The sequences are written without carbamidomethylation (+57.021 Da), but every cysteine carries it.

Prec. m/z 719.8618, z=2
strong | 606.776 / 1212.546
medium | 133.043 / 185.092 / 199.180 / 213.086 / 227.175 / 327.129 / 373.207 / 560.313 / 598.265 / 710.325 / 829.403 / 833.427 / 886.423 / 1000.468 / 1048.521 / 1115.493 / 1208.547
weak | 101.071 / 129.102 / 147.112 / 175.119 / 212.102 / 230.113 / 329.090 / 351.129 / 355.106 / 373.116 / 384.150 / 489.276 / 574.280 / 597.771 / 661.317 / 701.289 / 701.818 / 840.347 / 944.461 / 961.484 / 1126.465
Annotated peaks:
- y1-H2O+, 129.102
- y1+, 147.112
- internal-PD-CO, 185.092
- a2+, 199.180
- internal-NP, 212.102
- internal-PD, 213.086
- b2+, 227.175
- internal-PDN, 327.129
- y3+, 373.207
- internal-PDNG, 384.150
- y5+, 574.280
- y12-H2O++, 597.771
- y12-NH3++, 598.265
- y12++, 606.776
- y6+, 661.317
- y8+, 829.403
- y9+, 886.423
- y10+, 1000.468
- y11+, 1115.493
- y12+, 1212.546
Peptide: IIPDNGPASSNPEK
Confidence: secure
Lower-ranked matches: nothing close
Chemical formula: C61H99N17O23 | Monoisotopic mass: 1437.7100 Da | Error: -0.6 ppm | Explained intensity: 69% | From protein: 2-oxoglutarate dehydrogenase, mitochondrial (LOC116302567, A0A6P8ILR2) | Neutral mass: 1437.709 Da
Probable co-eluting peptide: QTCSQLCASAGVR [z=2] - y1+ 175.119, b2+ 230.113, y5+ 489.276, y6+ 560.313, y8+ 833.427, y9+ 961.484, y10+ 1048.521, y11+ 1208.547

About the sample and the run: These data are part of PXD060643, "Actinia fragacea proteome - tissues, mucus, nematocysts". The analysed material came from Actinia fragacea. Experimental condition: material: nematocysts; extract: SDT buffer protein extract, trypsin digest. Protein cleavage by trypsin. Spectra from Q Exactive HF.